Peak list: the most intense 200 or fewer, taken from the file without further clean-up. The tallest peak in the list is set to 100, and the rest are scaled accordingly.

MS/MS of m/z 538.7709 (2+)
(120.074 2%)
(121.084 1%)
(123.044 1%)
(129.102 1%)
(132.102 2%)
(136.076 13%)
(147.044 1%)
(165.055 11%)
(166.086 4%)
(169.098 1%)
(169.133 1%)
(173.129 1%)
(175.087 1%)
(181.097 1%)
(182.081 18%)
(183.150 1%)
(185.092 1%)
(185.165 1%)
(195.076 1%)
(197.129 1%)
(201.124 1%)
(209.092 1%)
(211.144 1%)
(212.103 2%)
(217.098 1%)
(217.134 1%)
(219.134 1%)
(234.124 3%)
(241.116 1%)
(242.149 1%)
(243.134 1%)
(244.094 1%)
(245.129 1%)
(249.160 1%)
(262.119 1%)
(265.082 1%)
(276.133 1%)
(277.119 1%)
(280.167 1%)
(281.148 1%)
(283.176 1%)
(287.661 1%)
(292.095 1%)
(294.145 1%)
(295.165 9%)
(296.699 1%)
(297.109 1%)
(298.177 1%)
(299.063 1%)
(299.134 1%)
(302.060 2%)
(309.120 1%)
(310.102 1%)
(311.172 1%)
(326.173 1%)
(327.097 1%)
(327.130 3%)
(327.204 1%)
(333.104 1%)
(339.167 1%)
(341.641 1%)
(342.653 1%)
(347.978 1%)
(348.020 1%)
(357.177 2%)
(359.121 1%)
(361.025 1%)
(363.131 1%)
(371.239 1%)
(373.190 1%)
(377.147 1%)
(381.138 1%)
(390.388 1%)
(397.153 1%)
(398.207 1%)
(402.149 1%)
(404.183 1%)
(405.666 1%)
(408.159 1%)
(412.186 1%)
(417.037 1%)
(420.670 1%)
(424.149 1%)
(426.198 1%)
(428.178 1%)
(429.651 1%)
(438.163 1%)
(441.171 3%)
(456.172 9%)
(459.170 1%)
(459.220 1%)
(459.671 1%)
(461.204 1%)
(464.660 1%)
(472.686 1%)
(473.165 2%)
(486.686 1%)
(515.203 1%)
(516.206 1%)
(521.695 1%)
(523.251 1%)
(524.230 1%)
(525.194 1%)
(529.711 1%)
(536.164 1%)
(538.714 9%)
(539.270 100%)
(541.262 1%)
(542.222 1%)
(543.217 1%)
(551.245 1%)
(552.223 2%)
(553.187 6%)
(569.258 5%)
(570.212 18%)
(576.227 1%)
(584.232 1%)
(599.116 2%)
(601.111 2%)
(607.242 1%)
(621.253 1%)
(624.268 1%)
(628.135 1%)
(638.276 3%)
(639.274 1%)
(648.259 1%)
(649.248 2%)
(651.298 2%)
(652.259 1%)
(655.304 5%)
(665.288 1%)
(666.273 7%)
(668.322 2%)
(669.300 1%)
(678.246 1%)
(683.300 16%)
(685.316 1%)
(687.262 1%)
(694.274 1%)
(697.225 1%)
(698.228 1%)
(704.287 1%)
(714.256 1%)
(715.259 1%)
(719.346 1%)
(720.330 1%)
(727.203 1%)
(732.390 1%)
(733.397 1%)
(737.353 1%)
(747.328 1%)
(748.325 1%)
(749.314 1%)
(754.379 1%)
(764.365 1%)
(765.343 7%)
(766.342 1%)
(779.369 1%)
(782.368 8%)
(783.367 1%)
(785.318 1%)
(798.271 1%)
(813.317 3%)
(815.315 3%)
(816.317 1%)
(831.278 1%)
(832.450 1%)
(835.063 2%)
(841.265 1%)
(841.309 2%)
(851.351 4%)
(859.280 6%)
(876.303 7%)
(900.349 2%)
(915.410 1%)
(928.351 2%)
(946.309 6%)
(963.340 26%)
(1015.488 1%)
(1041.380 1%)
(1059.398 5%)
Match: NPDNEIVLY
How sure: near certain
Modifications: none
Elemental formula: C48H73N11O17
Calculated monoisotopic mass: 1075.5186 Da
Precursor error: +8.0 ppm
Cleavages seen: 7 of 8
Protein: NEDD8-activating enzyme E1 regulatory subunit (NAE1, Q13564)
Taxon: Homo sapiens
Neutral mass: 1075.527 Da
Peak annotations: 136.08 -> imm Y | 182.08 -> y1 | 195.08 -> b2-NH3 | 212.10 -> b2 | 295.17 -> y2 | 299.13 -> a3 | 309.12 -> b3-H2O | 310.10 -> b3-NH3 | 327.13 -> b3 | 339.17 -> int(NEI-H2O) | 357.18 -> int(NEI) | 359.12 -> int(DNE) | 424.15 -> b4-NH3 | 441.17 -> b4 | 456.17 -> int(PDNE) | 542.22 -> a5 | 553.19 -> b5-NH3 | 569.26 -> int(PDNEI) | 570.21 -> b5 | 655.30 -> a6 | 665.29 -> b6-H2O | 666.27 -> b6-NH3 | 668.32 -> int(PDNEIV) | 683.30 -> b6 | 732.39 -> y6-H2O | 764.37 -> b7-H2O | 765.34 -> b7-NH3 | 766.34 -> b7-NH3 iso1 | 782.37 -> b7 | 783.37 -> b7 iso1

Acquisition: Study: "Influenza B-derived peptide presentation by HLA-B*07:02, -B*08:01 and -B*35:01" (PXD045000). Species sampled: Homo sapiens. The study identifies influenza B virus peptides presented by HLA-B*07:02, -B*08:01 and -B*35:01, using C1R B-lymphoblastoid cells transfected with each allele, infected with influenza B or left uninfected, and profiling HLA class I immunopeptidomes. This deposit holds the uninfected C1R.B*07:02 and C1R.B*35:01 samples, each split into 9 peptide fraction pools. Recorded for this sample: strain: C1R.B*35:01; material: B-lymphoblastoid cells; genotype: transfected with HLA-B*35:01; treatment: uninfected; extract: HLA class I peptides immunopurified with W6/32 antibody; fraction: pool 1. Was there a digestion step? No, the peptides were measured without protease treatment. Data acquired on Q Exactive.